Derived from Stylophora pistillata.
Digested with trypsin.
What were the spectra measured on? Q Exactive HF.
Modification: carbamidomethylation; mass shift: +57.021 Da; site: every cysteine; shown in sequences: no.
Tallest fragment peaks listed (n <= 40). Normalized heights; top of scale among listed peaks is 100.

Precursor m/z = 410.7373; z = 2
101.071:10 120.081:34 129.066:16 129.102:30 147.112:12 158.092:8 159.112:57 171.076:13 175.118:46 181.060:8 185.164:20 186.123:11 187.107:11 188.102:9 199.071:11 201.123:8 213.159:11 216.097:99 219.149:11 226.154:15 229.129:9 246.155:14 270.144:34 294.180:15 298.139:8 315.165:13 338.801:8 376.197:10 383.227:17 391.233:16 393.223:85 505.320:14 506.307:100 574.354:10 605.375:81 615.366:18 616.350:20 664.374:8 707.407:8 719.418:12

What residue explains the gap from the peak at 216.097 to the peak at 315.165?
Between the peaks lies a gap of 99.068, matching valine (V), for which the residue mass is 99.068.

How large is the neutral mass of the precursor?
A neutral mass of 819.460 Da follows from (m/z − 1.00728) × 2.

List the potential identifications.
TNVLFAR, probability 0.99

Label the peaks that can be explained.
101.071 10 ?
120.081 34 Imm-F
129.066 16 ?
129.102 30 ?
147.112 12 ?
158.092 8 y1-NH3
159.112 57 ?
171.076 13 ?
175.118 46 y1
181.060 8 ?
185.164 20 internal-VL-CO
186.123 11 ?
187.107 11 ?
188.102 9 a2
199.071 11 b2-NH3
201.123 8 ?
213.159 11 internal-VL
216.097 99 b2
219.149 11 ?
226.154 15 ?
229.129 9 y2-NH3
246.155 14 y2
270.144 34 ?
294.180 15 ?
298.139 8 b3-NH3
315.165 13 b3
338.801 8 ?
376.197 10 y3-NH3
383.227 17 ?
391.233 16 ?
393.223 85 y3
505.320 14 ?
506.307 100 y4
574.354 10 ?
605.375 81 y5
615.366 18 ?
616.350 20 ?
664.374 8 ?
707.407 8 ?
719.418 12 y6

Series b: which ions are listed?
b2 and b3.

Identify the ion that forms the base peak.
The peak at m/z 506.307 comes from y4, that is, the last 4 residues (LFAR), charge 1+.

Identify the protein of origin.
Transferrin-like domain-containing protein (M1RYK5), residues 1200 to 1206 (shared; other genes: 1).

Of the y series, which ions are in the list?
y1, y2, y3, y4, y5 and y6.